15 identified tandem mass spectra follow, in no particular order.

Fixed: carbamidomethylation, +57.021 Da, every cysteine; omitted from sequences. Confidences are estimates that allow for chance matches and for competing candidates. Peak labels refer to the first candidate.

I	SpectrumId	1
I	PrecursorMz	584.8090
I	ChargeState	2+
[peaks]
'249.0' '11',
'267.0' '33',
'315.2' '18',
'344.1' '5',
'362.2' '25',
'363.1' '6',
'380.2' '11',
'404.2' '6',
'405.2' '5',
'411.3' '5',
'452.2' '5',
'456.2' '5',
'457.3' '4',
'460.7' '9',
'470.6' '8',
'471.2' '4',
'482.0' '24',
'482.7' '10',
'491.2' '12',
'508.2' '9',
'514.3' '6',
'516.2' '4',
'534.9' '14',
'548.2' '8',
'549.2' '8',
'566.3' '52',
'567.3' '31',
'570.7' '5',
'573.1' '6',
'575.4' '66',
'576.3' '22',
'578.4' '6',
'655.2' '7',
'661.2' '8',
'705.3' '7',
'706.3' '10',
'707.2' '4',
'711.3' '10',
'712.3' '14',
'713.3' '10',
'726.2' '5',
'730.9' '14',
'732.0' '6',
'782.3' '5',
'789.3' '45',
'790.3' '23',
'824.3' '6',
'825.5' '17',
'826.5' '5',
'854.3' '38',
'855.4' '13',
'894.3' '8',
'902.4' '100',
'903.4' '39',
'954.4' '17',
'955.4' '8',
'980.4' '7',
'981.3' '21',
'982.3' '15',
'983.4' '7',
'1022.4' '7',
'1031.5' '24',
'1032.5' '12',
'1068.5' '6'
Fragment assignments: [(315.2, "y3"), (514.3, "y5"), (661.2, "y6"), (789.3, "y8"), (902.4, "y9"), (1031.5, "y10"), (516.2, "y10(2+)"), (267.0, "b2"), (380.2, "b3"), (508.2, "b5"), (655.2, "b6"), (726.2, "b7"), (854.3, "b8"), (1022.4, "b10"), (249.0, "b2-H2O"), (362.2, "b3-H2O"), (575.4, "precursor-H2O(2+)"), (790.3, "y8 M+1"), (855.4, "b8 M+1"), (903.4, "y9 M+1"), (1032.5, "y10 M+1")]
Leading candidate: HEIGAFAQPAK 0.99
PTMs: none
Precursor error: -0.2 ppm

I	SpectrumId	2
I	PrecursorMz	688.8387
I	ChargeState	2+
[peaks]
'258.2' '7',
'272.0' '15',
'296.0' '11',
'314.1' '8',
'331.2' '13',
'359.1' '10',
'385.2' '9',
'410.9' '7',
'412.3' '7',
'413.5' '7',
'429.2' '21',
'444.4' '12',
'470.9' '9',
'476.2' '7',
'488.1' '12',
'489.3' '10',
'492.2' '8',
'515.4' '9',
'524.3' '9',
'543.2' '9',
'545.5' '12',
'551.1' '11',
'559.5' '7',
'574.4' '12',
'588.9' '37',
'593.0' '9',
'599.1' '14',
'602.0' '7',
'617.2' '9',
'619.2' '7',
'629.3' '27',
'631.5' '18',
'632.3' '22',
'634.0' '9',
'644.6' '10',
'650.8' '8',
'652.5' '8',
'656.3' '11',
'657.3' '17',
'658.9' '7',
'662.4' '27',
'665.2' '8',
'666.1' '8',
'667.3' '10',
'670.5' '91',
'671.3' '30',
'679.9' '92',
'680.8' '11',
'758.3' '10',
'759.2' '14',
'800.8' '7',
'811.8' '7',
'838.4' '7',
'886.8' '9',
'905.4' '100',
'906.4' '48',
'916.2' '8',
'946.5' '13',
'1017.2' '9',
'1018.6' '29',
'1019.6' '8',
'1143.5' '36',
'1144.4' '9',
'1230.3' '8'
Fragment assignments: [(492.2, "y4"), (629.3, "y5"), (758.3, "y6"), (905.4, "y7"), (1018.6, "y8"), (545.5, "y9(2+)"), (588.9, "y10(2+)"), (632.3, "y11(2+)"), (359.1, "b4"), (619.2, "b6"), (1143.5, "b10"), (331.2, "a4"), (444.4, "a5 or y7-H2O(2+)"), (679.9, "precursor-H2O(2+)"), (906.4, "y7 M+1"), (1019.6, "y8 M+1"), (1144.4, "b10 M+1")]
Leading candidate: LSSAIFEHEESK 0.99
PTMs: none
Precursor error: +0.6 ppm

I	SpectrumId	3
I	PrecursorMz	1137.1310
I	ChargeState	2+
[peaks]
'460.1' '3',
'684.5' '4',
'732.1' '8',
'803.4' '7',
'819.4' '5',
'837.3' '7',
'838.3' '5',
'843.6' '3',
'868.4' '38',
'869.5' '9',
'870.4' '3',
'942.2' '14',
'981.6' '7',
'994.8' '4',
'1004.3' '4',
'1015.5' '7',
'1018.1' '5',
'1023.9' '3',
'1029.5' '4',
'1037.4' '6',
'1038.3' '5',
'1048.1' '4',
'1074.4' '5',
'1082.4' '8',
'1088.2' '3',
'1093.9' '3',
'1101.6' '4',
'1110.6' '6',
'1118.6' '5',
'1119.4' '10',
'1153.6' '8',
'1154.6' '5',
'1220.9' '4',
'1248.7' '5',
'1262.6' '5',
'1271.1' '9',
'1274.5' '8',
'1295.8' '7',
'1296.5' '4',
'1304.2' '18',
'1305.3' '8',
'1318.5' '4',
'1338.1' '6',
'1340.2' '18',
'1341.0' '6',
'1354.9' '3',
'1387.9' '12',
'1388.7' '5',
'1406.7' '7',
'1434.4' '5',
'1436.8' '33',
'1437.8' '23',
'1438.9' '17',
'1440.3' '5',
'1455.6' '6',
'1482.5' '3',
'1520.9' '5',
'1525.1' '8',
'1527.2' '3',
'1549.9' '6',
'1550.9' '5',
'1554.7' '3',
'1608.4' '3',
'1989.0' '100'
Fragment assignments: [(684.5, "y6"), (868.4, "y8"), (981.6, "y9"), (1082.4, "y10"), (1153.6, "y11"), (1436.8, "y14"), (1549.9, "y15"), (942.2, "y18(2+)"), (837.3, "b8"), (819.4, "b8-H2O"), (1274.5, "b13-H2O"), (1387.9, "b14-H2O"), (838.3, "b8 M+1"), (869.5, "y8 M+1"), (1154.6, "y11 M+1"), (1388.7, "b14-H2O M+1"), (1437.8, "y14 M+1"), (1550.9, "y15 M+1")]
Leading candidate: FGSVVSFLPSVATIPSPEVIAR 0.90
PTMs: none
Precursor error: +0.3 ppm

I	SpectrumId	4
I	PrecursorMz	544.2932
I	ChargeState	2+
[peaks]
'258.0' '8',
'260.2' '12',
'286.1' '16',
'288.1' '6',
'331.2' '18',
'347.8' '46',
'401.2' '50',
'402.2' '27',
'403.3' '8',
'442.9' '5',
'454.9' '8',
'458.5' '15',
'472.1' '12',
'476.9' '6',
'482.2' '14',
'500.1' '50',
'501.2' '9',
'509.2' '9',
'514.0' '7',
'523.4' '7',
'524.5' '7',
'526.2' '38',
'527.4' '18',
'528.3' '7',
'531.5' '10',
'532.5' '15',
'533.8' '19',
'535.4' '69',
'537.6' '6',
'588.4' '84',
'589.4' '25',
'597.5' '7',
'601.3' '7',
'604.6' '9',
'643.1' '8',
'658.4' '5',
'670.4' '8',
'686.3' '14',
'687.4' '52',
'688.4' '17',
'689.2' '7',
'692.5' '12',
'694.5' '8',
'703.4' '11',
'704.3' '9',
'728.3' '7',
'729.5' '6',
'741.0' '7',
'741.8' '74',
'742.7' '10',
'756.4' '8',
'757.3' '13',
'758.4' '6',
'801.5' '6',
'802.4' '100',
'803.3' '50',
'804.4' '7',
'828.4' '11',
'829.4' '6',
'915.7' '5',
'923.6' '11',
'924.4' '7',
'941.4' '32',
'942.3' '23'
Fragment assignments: [(260.2, "y2"), (331.2, "y3"), (402.2, "y4"), (588.4, "y5"), (687.4, "y6"), (802.4, "y7"), (458.5, "y8(2+)"), (286.1, "b3"), (401.2, "b4"), (500.1, "b5"), (686.3, "b6"), (757.3, "b7"), (828.4, "b8"), (941.4, "b9"), (670.4, "y6-NH3"), (482.2, "b5-H2O"), (258.0, "a3"), (535.4, "precursor-H2O(2+)"), (403.3, "y4 M+1"), (501.2, "b5 M+1"), (589.4, "y5 M+1"), (688.4, "y6 M+1"), (758.4, "b7 M+1"), (803.3, "y7 M+1"), (829.4, "b8 M+1"), (942.3, "b9 M+1")]
Leading candidate: DGLDVWAAIK 0.99
PTMs: none
Precursor error: +0.8 ppm

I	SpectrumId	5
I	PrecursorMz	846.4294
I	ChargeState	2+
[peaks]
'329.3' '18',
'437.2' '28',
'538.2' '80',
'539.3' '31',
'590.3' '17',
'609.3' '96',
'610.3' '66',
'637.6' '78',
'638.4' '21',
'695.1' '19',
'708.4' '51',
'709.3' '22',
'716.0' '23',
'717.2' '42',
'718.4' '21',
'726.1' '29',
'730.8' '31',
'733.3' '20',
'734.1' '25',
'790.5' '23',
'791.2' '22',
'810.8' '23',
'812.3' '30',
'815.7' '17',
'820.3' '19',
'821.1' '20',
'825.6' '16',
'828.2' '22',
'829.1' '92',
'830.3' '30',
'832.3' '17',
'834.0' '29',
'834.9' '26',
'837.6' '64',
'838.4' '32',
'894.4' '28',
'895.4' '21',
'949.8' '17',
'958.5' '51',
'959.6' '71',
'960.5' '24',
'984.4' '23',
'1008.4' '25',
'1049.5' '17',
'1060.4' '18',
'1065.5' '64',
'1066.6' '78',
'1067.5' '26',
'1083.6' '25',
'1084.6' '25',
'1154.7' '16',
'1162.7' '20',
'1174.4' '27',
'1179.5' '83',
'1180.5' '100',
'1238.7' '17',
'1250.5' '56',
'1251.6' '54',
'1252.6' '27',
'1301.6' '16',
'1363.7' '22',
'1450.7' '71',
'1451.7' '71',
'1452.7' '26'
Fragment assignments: [(437.2, "y3"), (538.2, "y4"), (609.3, "y5"), (708.4, "y6"), (894.4, "y7"), (1008.4, "y8"), (1065.5, "y9"), (1179.5, "y10"), (590.3, "y10(2+)"), (1250.5, "y11"), (1363.7, "y12"), (1450.7, "y13"), (726.1, "y13(2+)"), (984.4, "b9"), (1083.6, "b10"), (1154.7, "b11"), (1238.7, "b12-NH3"), (837.6, "precursor-H2O(2+)"), (539.3, "y4 M+1"), (709.3, "y6 M+1"), (895.4, "y7 M+1"), (1251.6, "y11 M+1"), (1451.7, "y13 M+1")]
Leading candidate: IQSLANGNWVATFDR 0.99
PTMs: none
Precursor error: +0.9 ppm

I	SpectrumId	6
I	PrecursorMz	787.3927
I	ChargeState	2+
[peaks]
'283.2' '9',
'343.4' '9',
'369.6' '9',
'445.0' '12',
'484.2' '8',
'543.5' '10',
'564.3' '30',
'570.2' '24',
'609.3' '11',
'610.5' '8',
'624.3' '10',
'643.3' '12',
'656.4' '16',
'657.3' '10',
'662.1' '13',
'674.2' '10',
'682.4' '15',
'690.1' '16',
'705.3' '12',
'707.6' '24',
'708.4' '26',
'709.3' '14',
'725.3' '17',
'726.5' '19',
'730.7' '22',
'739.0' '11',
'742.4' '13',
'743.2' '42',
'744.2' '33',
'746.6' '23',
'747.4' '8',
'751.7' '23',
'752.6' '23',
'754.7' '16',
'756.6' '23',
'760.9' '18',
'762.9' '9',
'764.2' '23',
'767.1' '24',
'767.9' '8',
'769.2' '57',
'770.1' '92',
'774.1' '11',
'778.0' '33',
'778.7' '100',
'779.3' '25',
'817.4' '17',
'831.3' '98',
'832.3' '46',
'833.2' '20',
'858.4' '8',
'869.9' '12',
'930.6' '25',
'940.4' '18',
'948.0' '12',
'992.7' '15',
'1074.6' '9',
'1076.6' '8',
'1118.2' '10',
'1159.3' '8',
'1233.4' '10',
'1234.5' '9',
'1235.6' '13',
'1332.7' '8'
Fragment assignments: [(831.3, "y7"), (930.6, "y8"), (1233.4, "y11"), (1332.7, "y12"), (743.2, "b7"), (725.3, "b7-H2O"), (778.7, "precursor-H2O(2+)"), (832.3, "y7 M+1"), (1234.5, "y11 M+1")]
Leading candidate: QIVDSTVPVEDM[Oxidation]PK 0.90
PTMs: oxidation on M12
Precursor error: +0.2 ppm

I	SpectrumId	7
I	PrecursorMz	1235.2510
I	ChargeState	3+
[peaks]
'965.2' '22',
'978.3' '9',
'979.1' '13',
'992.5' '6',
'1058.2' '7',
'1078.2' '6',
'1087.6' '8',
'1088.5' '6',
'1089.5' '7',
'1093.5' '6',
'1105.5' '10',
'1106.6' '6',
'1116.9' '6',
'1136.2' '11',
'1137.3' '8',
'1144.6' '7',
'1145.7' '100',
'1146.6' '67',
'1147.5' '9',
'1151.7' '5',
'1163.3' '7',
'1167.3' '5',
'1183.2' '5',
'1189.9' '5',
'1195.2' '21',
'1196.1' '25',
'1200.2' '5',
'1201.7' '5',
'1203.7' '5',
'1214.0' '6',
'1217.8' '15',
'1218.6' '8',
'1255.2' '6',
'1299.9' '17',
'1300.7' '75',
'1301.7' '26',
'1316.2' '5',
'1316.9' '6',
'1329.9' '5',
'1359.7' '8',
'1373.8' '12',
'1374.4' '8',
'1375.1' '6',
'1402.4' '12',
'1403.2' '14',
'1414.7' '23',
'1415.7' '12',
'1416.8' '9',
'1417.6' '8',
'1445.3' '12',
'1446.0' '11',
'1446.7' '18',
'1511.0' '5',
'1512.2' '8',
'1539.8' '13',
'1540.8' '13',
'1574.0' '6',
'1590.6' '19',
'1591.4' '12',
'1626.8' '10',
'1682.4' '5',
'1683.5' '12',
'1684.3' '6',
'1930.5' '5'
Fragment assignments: [(965.2, "y17(2+)"), (1145.7, "y20(2+)"), (1195.2, "y21(2+)"), (1299.9, "y23(2+)"), (1373.8, "y24(2+)"), (1402.4, "y25(2+)"), (1446.0, "y26(2+)"), (1539.8, "y28(2+)"), (1590.6, "y29(2+)"), (1682.4, "y31(2+)"), (1105.5, "b11"), (1414.7, "b14"), (1087.6, "b11-H2O"), (1106.6, "b11 M+1"), (1415.7, "b14 M+1")]
Leading candidate: QLVLATGMSGFPIVPTYPGSESFQGTQCHSSEYK 0.90
PTMs: only the fixed ones
Precursor error: -0.6 ppm

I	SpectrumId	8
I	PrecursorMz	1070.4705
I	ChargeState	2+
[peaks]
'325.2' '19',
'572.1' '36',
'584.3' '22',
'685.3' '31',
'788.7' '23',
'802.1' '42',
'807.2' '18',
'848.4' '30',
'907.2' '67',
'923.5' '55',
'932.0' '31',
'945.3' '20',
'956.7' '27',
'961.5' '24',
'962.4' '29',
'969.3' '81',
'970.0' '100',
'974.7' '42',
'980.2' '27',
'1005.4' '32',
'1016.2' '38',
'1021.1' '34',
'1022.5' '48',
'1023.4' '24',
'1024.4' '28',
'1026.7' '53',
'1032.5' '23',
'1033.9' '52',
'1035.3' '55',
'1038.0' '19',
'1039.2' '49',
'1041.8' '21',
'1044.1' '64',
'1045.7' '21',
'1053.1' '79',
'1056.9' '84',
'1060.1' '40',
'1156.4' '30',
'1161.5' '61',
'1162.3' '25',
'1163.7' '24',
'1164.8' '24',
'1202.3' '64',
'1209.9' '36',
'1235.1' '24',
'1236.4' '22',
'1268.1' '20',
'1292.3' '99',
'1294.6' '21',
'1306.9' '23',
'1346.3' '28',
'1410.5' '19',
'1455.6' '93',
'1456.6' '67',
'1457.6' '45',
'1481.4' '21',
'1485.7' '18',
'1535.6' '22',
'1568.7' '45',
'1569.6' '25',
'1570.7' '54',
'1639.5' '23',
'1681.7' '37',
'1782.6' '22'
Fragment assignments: [(1032.5, "y9"), (1161.5, "y10"), (1292.3, "y11"), (1455.6, "y12"), (1568.7, "y13"), (969.3, "y17(2+)"), (572.1, "b6"), (685.3, "b7"), (848.4, "b8"), (1681.7, "b15"), (962.4, "b9-NH3"), (1456.6, "y12 M+1"), (1569.6, "y13 M+1")]
Leading candidate: SDPNSAIYMEDEEAEVNVK 0.99
PTMs: none
Precursor error: -2.3 ppm

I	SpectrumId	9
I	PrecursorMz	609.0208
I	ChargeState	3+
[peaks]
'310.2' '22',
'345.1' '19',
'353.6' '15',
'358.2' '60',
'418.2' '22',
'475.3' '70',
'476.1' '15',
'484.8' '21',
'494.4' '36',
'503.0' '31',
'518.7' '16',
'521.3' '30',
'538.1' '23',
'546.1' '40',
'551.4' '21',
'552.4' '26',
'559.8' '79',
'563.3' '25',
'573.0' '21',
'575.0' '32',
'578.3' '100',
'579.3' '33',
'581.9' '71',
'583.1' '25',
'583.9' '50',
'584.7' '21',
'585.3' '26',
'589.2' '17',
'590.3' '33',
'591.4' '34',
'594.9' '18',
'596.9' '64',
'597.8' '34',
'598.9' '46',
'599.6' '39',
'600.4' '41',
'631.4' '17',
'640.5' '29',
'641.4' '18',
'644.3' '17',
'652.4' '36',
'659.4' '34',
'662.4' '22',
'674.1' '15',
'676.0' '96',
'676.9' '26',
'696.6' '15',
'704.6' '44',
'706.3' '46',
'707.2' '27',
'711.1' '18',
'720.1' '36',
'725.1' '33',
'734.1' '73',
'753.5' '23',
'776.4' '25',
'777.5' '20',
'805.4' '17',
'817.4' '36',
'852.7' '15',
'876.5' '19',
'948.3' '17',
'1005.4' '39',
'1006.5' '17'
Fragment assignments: [(418.2, "y4"), (475.3, "y5"), (546.1, "y6"), (659.4, "y7"), (583.9, "b12(2+)"), (640.5, "b13(2+)"), (676.0, "b14(2+)"), (704.6, "b15(2+)"), (776.4, "b17(2+)"), (631.4, "b13-H2O(2+)"), (476.1, "y5 M+1")]
Leading candidate: VMLRPAALGTGVIAGGSVR 0.90
PTMs: none
Precursor error: +0.1 ppm

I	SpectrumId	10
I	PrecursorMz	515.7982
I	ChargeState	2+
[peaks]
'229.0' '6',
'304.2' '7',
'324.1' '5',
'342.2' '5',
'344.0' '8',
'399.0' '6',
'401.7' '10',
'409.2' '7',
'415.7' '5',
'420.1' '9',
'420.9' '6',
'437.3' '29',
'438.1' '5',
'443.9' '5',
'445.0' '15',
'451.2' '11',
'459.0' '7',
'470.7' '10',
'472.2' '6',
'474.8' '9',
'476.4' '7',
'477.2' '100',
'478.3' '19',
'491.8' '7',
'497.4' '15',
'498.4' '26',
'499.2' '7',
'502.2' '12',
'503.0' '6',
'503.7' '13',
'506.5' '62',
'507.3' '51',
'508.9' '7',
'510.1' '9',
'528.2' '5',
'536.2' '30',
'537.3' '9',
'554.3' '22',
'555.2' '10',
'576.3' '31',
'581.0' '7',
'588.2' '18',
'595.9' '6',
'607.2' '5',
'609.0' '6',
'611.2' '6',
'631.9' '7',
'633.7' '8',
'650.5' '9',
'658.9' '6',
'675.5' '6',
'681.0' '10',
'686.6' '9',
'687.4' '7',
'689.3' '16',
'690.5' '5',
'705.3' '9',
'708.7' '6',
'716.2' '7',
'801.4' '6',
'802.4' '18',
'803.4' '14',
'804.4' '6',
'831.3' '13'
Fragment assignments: [(420.1, "y4"), (477.2, "y5"), (576.3, "y6"), (689.3, "y7"), (802.4, "y8"), (401.7, "y8(2+)"), (451.2, "y9(2+)"), (229.0, "b2"), (342.2, "b3"), (554.3, "b5"), (611.2, "b6"), (324.1, "b3-H2O"), (437.3, "b4-H2O"), (536.2, "b5-H2O"), (506.5, "precursor-H2O(2+)"), (438.1, "b4-H2O M+1"), (478.3, "y5 M+1"), (537.3, "b5-H2O M+1"), (555.2, "b5 M+1"), (690.5, "y7 M+1")]
Leading candidate: EVILVGGSTR 0.99
PTMs: none
Precursor error: -0.0 ppm

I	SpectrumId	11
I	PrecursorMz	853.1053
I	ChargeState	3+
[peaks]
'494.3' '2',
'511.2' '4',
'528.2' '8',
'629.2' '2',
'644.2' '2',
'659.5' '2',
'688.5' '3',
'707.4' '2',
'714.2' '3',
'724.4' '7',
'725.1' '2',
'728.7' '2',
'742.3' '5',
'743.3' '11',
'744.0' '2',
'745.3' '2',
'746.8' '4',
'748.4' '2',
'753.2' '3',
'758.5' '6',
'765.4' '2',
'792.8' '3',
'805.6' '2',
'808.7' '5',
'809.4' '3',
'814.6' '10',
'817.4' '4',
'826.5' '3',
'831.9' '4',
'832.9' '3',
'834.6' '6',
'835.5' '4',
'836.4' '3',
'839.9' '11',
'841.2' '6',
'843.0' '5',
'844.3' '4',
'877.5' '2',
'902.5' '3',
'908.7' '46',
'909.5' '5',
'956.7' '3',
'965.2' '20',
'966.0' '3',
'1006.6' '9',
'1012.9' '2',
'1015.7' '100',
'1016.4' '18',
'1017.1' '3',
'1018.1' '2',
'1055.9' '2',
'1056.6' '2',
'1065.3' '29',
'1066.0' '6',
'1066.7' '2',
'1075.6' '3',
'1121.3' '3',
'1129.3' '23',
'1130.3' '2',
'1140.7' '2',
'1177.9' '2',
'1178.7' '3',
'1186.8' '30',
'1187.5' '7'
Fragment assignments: [(1075.6, "y10"), (814.6, "y15(2+)"), (908.7, "y17(2+)"), (965.2, "y18(2+)"), (1015.7, "y19(2+)"), (1065.3, "y20(2+)"), (1129.3, "y21(2+)"), (1186.8, "y22(2+)"), (528.2, "b5"), (629.2, "b6"), (742.3, "b7"), (1140.7, "b11"), (1006.6, "y19-H2O(2+)"), (724.4, "b7-H2O")]
Leading candidate: NADQVTLTSPILNDGELDSLKADK 0.99
PTMs: none
Precursor error: +0.9 ppm

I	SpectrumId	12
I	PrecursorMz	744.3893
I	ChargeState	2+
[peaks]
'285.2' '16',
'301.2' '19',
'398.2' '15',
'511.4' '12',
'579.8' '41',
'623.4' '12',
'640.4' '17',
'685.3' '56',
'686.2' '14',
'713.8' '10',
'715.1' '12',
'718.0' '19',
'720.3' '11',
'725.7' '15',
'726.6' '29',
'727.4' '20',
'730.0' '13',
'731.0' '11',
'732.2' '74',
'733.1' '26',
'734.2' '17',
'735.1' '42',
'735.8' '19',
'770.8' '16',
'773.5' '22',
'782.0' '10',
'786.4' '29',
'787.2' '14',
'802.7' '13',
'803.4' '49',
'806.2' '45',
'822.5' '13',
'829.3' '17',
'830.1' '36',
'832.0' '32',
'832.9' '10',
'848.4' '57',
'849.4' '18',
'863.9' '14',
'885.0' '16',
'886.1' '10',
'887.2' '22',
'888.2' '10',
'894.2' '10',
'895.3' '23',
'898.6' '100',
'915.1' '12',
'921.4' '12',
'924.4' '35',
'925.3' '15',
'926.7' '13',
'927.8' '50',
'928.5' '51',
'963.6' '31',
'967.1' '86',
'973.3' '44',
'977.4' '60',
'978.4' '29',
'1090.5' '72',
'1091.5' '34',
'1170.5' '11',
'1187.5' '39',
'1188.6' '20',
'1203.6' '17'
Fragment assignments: [(301.2, "y3"), (685.3, "y7"), (848.4, "y8"), (977.4, "y9"), (1090.5, "y10"), (1203.6, "y11"), (285.2, "b3"), (398.2, "b4"), (640.4, "b6"), (803.4, "b7"), (1187.5, "b11"), (623.4, "b6-NH3"), (786.4, "b7-NH3"), (1170.5, "b11-NH3"), (735.1, "precursor-H2O(2+)"), (686.2, "y7 M+1"), (849.4, "y8 M+1"), (978.4, "y9 M+1"), (1091.5, "y10 M+1"), (1188.6, "b11 M+1")]
Leading candidate: GNLIIEYPGTEPGK 0.90
PTMs: none
Precursor error: -1.8 ppm

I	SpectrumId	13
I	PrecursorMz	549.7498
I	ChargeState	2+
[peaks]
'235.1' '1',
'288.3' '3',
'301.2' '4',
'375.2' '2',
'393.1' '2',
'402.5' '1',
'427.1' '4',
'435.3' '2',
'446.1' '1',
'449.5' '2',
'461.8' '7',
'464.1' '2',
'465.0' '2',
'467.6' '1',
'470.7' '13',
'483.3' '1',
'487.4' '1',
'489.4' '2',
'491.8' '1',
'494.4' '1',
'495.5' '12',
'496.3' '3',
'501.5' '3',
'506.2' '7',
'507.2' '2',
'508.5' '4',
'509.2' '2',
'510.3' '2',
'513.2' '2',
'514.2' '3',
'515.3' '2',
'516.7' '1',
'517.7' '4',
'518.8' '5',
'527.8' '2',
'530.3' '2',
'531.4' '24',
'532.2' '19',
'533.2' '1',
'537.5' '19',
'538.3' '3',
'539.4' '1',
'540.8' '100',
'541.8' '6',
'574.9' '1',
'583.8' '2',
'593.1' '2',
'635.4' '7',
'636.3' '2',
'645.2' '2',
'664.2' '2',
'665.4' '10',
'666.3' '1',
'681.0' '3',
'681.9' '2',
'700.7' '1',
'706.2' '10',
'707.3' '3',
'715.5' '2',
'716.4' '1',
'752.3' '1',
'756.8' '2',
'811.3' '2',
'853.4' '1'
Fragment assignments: [(288.3, "y2"), (506.2, "y4"), (635.4, "y5"), (706.2, "y6"), (427.1, "y7(2+)"), (470.7, "y8(2+)"), (464.1, "b5"), (593.1, "b6"), (375.2, "b4-H2O"), (540.8, "precursor-H2O(2+)"), (507.2, "y4 M+1"), (636.3, "y5 M+1"), (707.3, "y6 M+1")]
Leading candidate: GTSM[Oxidation]AEAM[Oxidation]LR 0.99
PTMs: oxidation on M4 and oxidation on M8
Precursor error: +0.5 ppm

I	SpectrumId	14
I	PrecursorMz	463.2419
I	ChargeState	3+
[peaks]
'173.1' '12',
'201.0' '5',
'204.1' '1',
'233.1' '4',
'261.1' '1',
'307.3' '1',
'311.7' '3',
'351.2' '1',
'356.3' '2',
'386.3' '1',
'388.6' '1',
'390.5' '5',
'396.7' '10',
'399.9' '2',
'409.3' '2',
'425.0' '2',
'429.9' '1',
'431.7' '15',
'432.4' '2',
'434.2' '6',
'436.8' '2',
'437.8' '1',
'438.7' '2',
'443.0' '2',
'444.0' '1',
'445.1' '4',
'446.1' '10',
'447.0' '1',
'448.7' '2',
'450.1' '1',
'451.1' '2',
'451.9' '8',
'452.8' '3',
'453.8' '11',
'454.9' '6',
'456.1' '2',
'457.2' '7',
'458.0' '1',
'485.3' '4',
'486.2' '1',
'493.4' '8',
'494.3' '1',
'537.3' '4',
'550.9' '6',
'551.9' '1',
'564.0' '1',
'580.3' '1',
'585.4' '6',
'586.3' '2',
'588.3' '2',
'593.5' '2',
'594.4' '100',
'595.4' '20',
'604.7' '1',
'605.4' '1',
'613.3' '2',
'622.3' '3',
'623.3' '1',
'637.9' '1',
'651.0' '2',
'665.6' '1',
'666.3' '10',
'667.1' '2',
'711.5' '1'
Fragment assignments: [(485.3, "y3"), (622.3, "y4"), (311.7, "y4(2+)"), (493.4, "y7(2+)"), (550.9, "y8(2+)"), (594.4, "y9(2+)"), (396.7, "y9(3+)"), (651.0, "y10(2+)"), (201.0, "b2"), (173.1, "a2"), (486.2, "y3 M+1"), (623.3, "y4 M+1")]
Leading candidate: SLSDHLLHFYR 0.99
PTMs: none
Precursor error: -0.4 ppm

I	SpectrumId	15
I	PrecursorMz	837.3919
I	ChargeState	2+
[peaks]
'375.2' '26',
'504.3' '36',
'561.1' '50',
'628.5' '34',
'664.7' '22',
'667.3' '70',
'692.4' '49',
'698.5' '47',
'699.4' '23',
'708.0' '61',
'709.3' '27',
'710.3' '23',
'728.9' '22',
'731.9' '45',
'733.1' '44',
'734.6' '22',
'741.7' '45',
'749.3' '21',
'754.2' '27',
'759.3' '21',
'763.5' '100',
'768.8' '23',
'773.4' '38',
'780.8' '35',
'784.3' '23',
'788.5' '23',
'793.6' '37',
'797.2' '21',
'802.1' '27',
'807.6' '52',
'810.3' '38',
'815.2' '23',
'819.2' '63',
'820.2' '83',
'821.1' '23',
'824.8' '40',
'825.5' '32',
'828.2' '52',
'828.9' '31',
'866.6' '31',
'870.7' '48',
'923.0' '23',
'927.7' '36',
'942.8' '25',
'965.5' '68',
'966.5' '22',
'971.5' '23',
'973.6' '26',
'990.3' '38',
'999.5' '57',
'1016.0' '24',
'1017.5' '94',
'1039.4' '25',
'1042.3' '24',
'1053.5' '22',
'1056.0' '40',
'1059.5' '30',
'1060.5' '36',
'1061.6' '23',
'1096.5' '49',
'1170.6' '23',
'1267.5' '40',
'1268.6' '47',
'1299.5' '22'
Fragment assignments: [(375.2, "y3"), (504.3, "y4"), (667.3, "y5"), (965.5, "y8"), (1096.5, "y9"), (1267.5, "y11"), (708.0, "y12(2+)"), (773.4, "y13(2+)"), (802.1, "y14(2+)"), (1170.6, "b11"), (1299.5, "b12"), (561.1, "b6-NH3"), (828.2, "precursor-H2O(2+)"), (966.5, "y8 M+1")]
Leading candidate: AGMFGNMQGLYETVR 0.99
PTMs: none
Precursor error: -0.5 ppm

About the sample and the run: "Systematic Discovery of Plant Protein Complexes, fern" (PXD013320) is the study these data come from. The sample originates from Ceratopteris richardii. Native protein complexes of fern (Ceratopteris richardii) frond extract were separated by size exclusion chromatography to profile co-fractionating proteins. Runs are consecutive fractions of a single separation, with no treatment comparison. Digestion protease: trypsin. Note that the instrument was Orbitrap Fusion. MS2 resolution: low (0.5 m/z tolerance).